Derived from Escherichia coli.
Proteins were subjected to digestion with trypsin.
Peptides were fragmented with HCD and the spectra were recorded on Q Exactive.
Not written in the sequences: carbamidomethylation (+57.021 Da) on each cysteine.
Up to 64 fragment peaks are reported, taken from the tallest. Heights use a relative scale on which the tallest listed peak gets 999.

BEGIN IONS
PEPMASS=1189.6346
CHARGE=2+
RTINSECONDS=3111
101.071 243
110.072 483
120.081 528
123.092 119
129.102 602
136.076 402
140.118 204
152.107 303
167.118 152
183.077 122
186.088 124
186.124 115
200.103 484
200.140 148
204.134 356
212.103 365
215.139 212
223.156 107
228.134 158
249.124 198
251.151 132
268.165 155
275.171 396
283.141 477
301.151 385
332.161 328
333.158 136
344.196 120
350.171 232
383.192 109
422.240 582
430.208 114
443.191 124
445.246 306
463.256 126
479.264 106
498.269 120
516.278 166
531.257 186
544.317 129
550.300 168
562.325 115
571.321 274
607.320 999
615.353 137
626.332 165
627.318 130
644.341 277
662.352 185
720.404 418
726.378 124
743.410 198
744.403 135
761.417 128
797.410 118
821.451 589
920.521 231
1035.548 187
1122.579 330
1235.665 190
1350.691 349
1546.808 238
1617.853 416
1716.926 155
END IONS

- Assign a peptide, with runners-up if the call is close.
  AQTFTLVAK(cr)DLSDVTLGQFAGK
Reliability: 0.99
Alternatives: none found

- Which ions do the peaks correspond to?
  - 101.071: immonium Q
- 120.081: immonium F
- 129.102: y1-H2O
- 183.077: b2-NH3
- 186.088: internal GQ
- 186.124: y2-H2O
- 200.103: b2
- 204.134: y2
- 215.139: internal TL
- 249.124: internal TF
- 268.165: internal AK(cr)
- 275.171: y3
- 283.141: b3-H2O
- 301.151: b3
- 332.161: internal TFT-H2O
- 333.158: internal GQF
- 350.171: internal TFT
- 383.192: internal AK(cr)D
- 422.240: y4
- 430.208: b4-H2O
- 463.256: internal TFTL
- 531.257: b5-H2O
- 550.300: y5
- 607.320: y6
- 644.341: b6-H2O
- 662.352: b6
- 720.404: y7
- 743.410: b7-H2O
- 761.417: b7
- 821.451: y8
- 920.521: y9
- 1035.548: y10
- 1122.579: y11
- 1235.665: y12
- 1350.691: y13
- 1546.808: y14
- 1617.853: y15
- 1716.926: y16